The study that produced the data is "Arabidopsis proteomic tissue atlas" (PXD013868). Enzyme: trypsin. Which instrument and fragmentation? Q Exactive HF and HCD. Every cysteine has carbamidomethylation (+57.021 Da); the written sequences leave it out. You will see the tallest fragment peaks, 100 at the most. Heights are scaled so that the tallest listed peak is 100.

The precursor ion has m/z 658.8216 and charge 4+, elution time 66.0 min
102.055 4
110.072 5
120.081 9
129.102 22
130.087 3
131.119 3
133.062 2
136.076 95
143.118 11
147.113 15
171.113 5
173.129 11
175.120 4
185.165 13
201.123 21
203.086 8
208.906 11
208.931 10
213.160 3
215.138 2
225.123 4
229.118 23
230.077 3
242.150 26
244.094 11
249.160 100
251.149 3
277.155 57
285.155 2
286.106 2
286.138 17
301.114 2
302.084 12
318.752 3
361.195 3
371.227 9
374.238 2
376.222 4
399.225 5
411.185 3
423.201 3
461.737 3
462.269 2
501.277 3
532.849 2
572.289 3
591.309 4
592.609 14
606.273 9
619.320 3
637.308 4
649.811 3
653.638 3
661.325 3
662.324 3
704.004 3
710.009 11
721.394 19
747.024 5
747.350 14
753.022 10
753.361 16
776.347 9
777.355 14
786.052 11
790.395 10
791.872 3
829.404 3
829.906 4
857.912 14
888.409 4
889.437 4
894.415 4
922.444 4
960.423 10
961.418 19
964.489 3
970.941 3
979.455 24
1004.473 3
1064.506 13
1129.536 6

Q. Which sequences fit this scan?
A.
1. YLVEGINEGPHADCIDKPSYNLK: 99%

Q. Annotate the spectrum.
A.
  102.055 immonium E
  110.072 immonium H
  129.102 y1-18
  130.087 y1-17
  136.076 immonium Y
  143.118 int(GI-28)
  147.113 y1
  171.113 int(GI)
  185.165 int(LV-28)
  201.123 int(VE-28)
  213.160 int(LV)
  229.118 int(VE)
  244.094 int(NE)
  249.160 a2
  277.155 b2
  285.155 int(GIN)
  286.138 int(VEG)
  301.114 int(NEG)
  361.195 y6^2
  374.238 y3
  376.222 b3
  399.225 int(LVEG)
  572.289 y15^3
  619.320 y10^2
  710.009 y19^3
  721.394 y6
  753.022 y20^3
  753.361 y20^3 isotope
  786.052 y21^3
  829.404 y14^2
  829.906 y14^2 isotope
  857.912 y15^2
  922.444 y16^2
  970.941 y17-17^2
  979.455 y17^2
  1064.506 y19^2